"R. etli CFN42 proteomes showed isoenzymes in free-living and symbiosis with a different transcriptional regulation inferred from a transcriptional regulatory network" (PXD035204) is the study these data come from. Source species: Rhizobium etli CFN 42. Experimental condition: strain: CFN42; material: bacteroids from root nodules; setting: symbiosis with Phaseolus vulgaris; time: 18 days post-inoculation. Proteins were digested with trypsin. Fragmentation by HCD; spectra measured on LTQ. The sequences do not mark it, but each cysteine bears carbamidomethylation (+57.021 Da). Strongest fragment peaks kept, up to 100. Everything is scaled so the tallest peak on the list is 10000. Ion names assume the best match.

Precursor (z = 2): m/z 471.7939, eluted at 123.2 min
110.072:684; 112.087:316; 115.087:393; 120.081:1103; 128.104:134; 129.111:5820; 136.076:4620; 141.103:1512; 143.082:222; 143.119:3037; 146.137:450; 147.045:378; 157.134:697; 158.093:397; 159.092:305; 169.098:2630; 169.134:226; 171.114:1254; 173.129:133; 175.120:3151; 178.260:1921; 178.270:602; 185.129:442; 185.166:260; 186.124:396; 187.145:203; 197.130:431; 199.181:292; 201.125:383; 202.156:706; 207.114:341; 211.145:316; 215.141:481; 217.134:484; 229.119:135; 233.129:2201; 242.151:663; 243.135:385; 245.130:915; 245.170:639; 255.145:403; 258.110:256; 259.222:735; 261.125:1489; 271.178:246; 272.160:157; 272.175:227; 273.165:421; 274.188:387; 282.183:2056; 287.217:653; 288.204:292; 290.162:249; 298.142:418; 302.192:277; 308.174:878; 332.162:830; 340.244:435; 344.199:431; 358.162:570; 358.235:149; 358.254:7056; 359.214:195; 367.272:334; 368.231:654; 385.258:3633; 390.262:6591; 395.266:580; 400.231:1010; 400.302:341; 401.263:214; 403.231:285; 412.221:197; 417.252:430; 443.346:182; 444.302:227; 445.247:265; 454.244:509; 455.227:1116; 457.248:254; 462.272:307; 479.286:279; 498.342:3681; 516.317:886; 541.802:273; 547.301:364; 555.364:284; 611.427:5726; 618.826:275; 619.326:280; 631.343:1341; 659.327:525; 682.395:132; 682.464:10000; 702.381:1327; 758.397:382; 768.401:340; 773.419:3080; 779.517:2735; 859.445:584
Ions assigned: y1 = 175.12, y2 = 288.20, y3 = 385.26, y4 = 498.34, y5 = 611.43, y6 = 682.46, y7 = 779.52, y7(2+) = 390.26, b2 = 261.13, b3 = 332.16, b4 = 445.25, y1-17 = 158.09, y2-17 = 271.18, y3-17 = 368.23, a2 = 233.13, a4 = 417.25, int. PA-28 = 141.10, int. AL-28 = 157.13, int. PA = 169.10, int. AL = 185.13, int. LP = 211.15, int. PAL = 282.18, int. PALL = 395.27, imm. R-17 = 112.09, imm. Y = 136.08
Potential peptides: {"YPALLPLR": "secure"}
Calculated monoisotopic mass: 941.5698 Da
Precursor mass error: +3.6 ppm
Matched intensity: 51%
Cleavages seen: 7 of 7
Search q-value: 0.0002
Protein match: Hypothetical conserved protein (RHE_PD00247, Q8KLD5)
Protein positions: 144-151
Organism: Rhizobium etli
Observed mass: 941.573 Da